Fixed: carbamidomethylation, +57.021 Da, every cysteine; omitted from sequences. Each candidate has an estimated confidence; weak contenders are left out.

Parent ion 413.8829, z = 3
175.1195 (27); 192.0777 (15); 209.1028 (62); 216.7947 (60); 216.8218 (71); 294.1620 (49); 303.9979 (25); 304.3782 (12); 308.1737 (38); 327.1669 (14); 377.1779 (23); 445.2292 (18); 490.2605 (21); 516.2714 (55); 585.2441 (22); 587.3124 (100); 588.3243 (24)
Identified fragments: y1 175.1195, y3 377.1779, y4 490.2605, y5 587.3124, y5++ 294.1620, b2 209.1028, b3 308.1737, b5 516.2714, b6++ 327.1669, HVAH internal 445.2292
Leading candidate: AHVAHHPISDR (99%)
Molecular formula: C53H82N20O15
Bond coverage: 7 of 10
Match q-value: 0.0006
Neutral mass: 1238.627 Da
Order taken from the database: A1-H2, A4-H5, S9-D10

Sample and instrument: The sample was sourced from Bos taurus. Experimental condition: material: testes parenchyma. The digesting enzyme was trypsin. Spectra from Q Exactive, fragmentation method HCD.